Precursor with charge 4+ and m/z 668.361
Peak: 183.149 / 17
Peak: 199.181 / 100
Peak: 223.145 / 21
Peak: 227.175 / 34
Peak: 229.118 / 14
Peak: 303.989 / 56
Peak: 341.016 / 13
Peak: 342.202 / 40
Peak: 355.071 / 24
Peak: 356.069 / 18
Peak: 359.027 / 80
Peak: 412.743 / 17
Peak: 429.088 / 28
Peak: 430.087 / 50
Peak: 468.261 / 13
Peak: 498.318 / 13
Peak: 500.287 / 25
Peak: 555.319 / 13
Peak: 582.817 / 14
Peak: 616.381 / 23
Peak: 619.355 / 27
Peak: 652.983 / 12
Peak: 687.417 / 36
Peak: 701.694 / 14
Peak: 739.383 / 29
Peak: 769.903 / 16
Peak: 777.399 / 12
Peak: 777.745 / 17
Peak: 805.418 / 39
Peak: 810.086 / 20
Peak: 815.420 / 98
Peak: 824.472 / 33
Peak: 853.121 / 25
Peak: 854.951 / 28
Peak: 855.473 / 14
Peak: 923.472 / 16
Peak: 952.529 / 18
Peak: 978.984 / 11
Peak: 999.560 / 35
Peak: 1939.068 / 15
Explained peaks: 616.381 y6, 687.417 y7, 824.472 y8, 412.743 y8^2+, 952.529 y9, 619.355 y12^2+, 769.903 y15^2+, 805.418 y16^2+, 854.951 y17^2+, 923.472 y18^2+, 701.694 y20^3+, 739.383 y21^3+, 815.420 y23^3+, 853.121 y24^3+, 227.175 b2, 342.202 b3, 468.261 y9-NH3^2+, 978.984 y19-NH3^2+, 199.181 a2, 229.118 int(LD)
Matches:
#1 ILDLLEQHVAEGDVSVQHAGLSALR [secure]
Chemical formula: C116H192N34O38
Theoretical neutral mass: 2669.4137 Da
Matched intensity: 56%
Bonds covered: 14 of 24
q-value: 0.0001
Taxon: Danio rerio
Observed mass: 2669.415 Da
Order not shown by the fragments: E6-Q7, E11-D13, V14-V16, G20-R25

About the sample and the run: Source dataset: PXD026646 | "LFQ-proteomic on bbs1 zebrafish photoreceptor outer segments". This sample is of Danio rerio origin. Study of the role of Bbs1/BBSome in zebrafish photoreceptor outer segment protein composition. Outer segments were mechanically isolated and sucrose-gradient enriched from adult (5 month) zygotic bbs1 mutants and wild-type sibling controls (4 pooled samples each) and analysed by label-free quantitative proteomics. The sample: material: photoreceptor outer segments (retina); genotype: bbs1 knockout; time: adult, 5 months; extract: sucrose gradient enriched outer segments. Proteins were proteolysed with trypsin. Data were collected with HCD fragmentation on Q Exactive HF.